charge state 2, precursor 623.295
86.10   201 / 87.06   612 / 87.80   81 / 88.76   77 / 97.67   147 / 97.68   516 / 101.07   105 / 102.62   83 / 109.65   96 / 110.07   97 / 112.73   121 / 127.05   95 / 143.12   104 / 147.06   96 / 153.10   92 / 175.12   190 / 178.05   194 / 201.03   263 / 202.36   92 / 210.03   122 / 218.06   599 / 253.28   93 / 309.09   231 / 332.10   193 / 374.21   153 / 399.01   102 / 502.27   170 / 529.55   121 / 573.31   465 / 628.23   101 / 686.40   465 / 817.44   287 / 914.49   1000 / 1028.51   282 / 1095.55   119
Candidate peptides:
- GC[+57.0215]NPMLAQQAR (confidence 99%)
PTMs: carbamidomethylation on C2
Formula: C49H84N18O16S2
Share of listed intensity explained: 57%
Backbone bonds with an ion: 8 of 10
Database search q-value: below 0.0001
Protein: RNA-editing substrate-binding complex 6 protein domain-containing protein (LtaPh_0809100, A0A640K9I4)
Location: 122-132
Protein's organism: Leishmania tarentolae
Neutral mass: 1244.575 Da
Order taken from the database: G1-C2, Q9-A10
Matched peaks: imm. L/I (86.10); imm. N (87.06); imm. Q (101.07); y1 (175.12); b2 (218.06); b3 (332.10); y3 (374.21); y4 (502.27); y5 (573.31); y6 (686.40); y7 (817.44); y8 (914.49)

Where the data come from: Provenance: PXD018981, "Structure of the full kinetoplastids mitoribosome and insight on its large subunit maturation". The study's record names Leishmania tarentolae and Trypanosoma cruzi cruzi. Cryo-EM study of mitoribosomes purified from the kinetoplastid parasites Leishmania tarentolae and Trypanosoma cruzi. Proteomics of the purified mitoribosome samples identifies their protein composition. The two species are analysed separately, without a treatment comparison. The proteins were cleaved with trypsin. Mass spectrometer: Q Exactive. Fragmentation method: HCD.